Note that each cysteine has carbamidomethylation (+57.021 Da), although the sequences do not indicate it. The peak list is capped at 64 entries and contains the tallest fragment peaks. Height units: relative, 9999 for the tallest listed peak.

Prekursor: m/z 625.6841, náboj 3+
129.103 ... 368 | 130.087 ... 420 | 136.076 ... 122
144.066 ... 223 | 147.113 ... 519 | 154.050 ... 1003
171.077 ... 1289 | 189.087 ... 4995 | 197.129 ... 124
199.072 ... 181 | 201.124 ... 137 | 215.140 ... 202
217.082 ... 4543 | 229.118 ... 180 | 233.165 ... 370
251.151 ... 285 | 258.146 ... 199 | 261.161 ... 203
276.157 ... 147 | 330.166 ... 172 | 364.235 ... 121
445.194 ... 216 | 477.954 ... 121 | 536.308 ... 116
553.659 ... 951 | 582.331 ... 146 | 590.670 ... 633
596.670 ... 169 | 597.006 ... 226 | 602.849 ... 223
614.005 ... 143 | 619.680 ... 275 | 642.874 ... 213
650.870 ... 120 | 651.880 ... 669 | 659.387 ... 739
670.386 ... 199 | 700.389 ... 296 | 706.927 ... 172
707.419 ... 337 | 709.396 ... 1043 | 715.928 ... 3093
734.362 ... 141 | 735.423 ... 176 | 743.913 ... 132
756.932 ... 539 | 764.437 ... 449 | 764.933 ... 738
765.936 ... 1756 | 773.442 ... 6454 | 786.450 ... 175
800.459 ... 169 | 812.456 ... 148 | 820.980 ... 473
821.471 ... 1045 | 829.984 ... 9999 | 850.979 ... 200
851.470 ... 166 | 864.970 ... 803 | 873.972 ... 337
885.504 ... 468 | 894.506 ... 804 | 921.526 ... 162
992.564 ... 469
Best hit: SEIDLLNIRREFIEK
ID confidence: 0.99
Other candidates: none
PTMs: none
Order not fixed by the main ion series: N7-E11
Peaks accounted for: 129.103 = y1-H2O; 130.087 = y1-NH3; 147.113 = y1; 189.087 = a2; 199.072 = b2-H2O; 201.124 = int(ID-CO); 217.082 = b2; 229.118 = int(ID); 233.165 = int(FI-CO); 258.146 = y2-H2O; 261.161 = int(FI); 276.157 = y2; 330.166 = b3; 445.194 = b4; 536.308 = y4; 553.659 = y13^3; 596.670 = y14^3; 597.006 = y14^3+i; 602.849 = y9^2; 619.680 = p-H2O^3; 650.870 = y10-NH3^2; 659.387 = y10^2; 706.927 = y11-H2O^2; 707.419 = y11-NH3^2; 715.928 = y11^2; 743.913 = b12^2; 764.437 = y12-H2O^2; 764.933 = y12-NH3^2; 773.442 = y12^2; 820.980 = y13-H2O^2; 821.471 = y13-NH3^2; 829.984 = y13^2; 864.970 = b14^2; 885.504 = y14-H2O^2; 894.506 = y14^2

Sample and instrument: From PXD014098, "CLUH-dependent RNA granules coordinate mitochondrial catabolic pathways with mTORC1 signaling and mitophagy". This one is from Mus musculus. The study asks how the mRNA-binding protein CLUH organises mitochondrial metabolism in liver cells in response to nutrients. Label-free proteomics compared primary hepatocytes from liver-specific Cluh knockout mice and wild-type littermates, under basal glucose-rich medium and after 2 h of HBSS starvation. Experimental condition: material: primary hepatocytes; genotype: liver-specific Cluh knockout. Proteins were cut into peptides with trypsin. Mass spectrometer: Q Exactive. Fragmentation method: HCD.